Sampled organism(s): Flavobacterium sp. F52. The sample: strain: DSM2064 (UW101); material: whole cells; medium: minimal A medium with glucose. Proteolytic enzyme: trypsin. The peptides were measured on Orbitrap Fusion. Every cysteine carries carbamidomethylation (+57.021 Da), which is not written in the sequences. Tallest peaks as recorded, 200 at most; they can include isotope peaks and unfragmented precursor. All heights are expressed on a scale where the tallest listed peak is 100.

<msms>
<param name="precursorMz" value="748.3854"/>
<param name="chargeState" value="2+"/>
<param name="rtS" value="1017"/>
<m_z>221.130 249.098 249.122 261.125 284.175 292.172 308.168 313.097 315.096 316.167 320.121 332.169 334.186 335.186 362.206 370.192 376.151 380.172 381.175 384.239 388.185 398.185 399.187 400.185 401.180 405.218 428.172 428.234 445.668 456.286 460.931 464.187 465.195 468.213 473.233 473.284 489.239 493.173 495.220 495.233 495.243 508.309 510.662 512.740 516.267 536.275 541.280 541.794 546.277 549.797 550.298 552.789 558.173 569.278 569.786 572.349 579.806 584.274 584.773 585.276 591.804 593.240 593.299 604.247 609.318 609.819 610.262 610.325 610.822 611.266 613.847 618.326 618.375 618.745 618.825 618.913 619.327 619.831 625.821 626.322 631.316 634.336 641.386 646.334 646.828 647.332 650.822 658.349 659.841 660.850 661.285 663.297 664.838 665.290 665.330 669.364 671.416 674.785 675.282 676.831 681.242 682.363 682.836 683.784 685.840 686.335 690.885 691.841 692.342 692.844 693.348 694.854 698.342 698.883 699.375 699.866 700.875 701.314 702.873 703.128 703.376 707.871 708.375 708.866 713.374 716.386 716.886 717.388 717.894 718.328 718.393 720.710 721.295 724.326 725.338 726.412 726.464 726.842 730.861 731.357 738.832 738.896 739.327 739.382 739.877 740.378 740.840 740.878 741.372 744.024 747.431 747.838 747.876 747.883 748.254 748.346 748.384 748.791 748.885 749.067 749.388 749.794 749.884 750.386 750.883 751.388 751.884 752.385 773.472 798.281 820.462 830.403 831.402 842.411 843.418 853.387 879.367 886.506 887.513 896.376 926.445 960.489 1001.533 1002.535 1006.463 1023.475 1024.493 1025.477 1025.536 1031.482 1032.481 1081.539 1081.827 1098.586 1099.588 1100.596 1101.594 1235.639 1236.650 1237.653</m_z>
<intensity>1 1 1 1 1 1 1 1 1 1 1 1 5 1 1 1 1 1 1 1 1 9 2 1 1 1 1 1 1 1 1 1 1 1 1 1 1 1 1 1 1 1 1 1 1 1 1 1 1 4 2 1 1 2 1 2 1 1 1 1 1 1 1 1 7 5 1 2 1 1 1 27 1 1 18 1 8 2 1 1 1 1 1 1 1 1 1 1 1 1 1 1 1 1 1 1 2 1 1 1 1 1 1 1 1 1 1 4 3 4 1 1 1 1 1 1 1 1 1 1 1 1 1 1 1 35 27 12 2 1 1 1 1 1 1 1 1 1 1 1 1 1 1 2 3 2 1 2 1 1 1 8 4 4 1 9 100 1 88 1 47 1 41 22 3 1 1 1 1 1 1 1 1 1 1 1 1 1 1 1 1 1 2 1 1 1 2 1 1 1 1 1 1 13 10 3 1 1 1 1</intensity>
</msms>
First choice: IM(ox)HPDNTVVAQVR
P(correct): 99%
Mods: oxidation on M2; Formula: C63H106N20O20S; Calculated monoisotopic mass: 1494.7613 Da; Precursor mass error: -3.4 ppm; Intensity explained: 80%; Cleavages seen: 8 of 12; Precursor neutral mass: 1494.756 Da
Peak assignments:
y4+	473.284
y5+	572.349
y6+	671.416
y8+	886.506
y9+	1001.533
y10+	1098.586
y10++	549.797
y11+	1235.639
y11++	618.326
y12++	691.841
b2+	261.125
b3+	398.185
b4+	495.233
b5+	610.262
y10-NH3++	541.280
y11-H2O++	609.318
y12-CH4SO++	659.841
y12-H2O++	682.836
b3-CH4SO+	334.186
b3-H2O+	380.172
b9-NH3+	1006.463
a3+	370.192
parent-CH4SO++	716.386
parent-H2O++	739.382
parent-NH3++	739.877
parent++	748.384
internal-HPDN	464.187
b3-CH4SO+ 13C	335.186
b3-H2O+ 13C	381.175
b3+ 13C	399.187
y10++ 13C	550.298
y11-H2O++ 13C	609.819
y11-H2O++ 13C2	610.325
y11-H2O++ 13C3	610.822
b5+ 13C	611.266
y11++ 13C	618.825
y11++ 13C2	619.327
y11++ 13C3	619.831
y12++ 13C	692.342
y12++ 13C2	692.844
y12++ 13C3	693.348
parent-CH4SO++ 13C	716.886
parent-CH4SO++ 13C2	717.388
parent-CH4SO++ 13C3	717.894
parent-NH3++ 13C	740.378
parent-NH3++ 13C2	740.878
parent++ 13C	748.885
parent++ 13C2	749.388
parent++ 13C3	749.884
y8+ 13C	887.513
y9+ 13C	1002.535
y10+ 13C	1099.588
y10+ 13C2	1100.596
y10+ 13C3	1101.594